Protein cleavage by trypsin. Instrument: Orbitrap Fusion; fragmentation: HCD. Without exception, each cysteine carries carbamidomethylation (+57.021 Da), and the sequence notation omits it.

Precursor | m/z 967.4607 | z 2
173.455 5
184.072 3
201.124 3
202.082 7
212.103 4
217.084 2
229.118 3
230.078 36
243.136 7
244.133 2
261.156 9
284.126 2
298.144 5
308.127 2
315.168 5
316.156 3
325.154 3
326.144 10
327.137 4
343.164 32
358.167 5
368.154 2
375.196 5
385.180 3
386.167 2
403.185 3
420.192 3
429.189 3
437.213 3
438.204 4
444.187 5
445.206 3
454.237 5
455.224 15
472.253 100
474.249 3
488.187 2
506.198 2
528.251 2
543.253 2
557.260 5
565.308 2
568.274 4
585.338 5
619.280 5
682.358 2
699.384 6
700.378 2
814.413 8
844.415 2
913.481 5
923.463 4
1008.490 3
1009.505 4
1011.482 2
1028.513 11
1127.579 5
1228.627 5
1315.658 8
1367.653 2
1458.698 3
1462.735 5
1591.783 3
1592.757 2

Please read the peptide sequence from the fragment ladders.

At charge 2+, a precursor m/z of 967.4607 gives a neutral mass of 1932.907 Da.

y ions read from the C-terminal end; the starting point is water plus a proton (19.018):
y2 261.156: +242.138 = a gap consistent with E + L/I, or K + N
y3 375.196: +114.040 = N
y4 472.253: +97.057 = P
y5 585.338: +113.085 = L/I
y6 699.384: +114.046 = N
y7 814.413: +115.029 = D
y8 913.481: +99.068 = V
y9 1028.513: +115.032 = D
y10 1127.579: +99.066 = V
y11 1228.627: +101.048 = T
y12 1315.658: +87.031 = S
y13 1462.735: +147.077 = F
y14 1591.783: +129.048 = E
From the last y ion to the whole peptide (MH+): 342.13 = a gap of unknown composition

b series, reading in from the N-terminus, initial value a proton (1.007):
b2 230.078: +229.071 = a gap consistent with D + N
b3 343.164: +113.086 = L/I
b5 619.280: +276.116 = a gap consistent with E + F

The steps fix [gap 229.071]LEFSTVDVDNLPN[gap 242.138], where a mass stands for residues that they leave open. Leu and Ile weigh the same, so both are written L.

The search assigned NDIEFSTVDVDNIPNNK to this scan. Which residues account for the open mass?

Gap 229.071 -> ND (229.070)
Gap 242.138 -> NK (242.138)
Calculated mass 1932.907 Da; observed 1932.907 Da.

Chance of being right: 99%
Assignments:
m/z 201.124: int TV
m/z 202.082: a(2)
m/z 212.103: int PN
m/z 230.078: b(2)
m/z 243.136: int IE
m/z 244.133: y(2)-NH3
m/z 261.156: y(2)
m/z 315.168: a(3)
m/z 325.154: b(3)-H2O
m/z 343.164: b(3)
m/z 358.167: y(3)-NH3
m/z 375.196: y(3)
m/z 403.185: int STVD
m/z 455.224: y(4)-NH3
m/z 472.253: y(4)
m/z 585.338: y(5)
m/z 619.280: b(5)
m/z 682.358: y(6)-NH3
m/z 699.384: y(6)
m/z 814.413: y(7)
m/z 844.415: y(15)-NH3²⁺
m/z 913.481: y(8)
m/z 1011.482: y(9)-NH3
m/z 1028.513: y(9)
m/z 1127.579: y(10)
m/z 1228.627: y(11)
m/z 1315.658: y(12)
m/z 1462.735: y(13)
m/z 1591.783: y(14)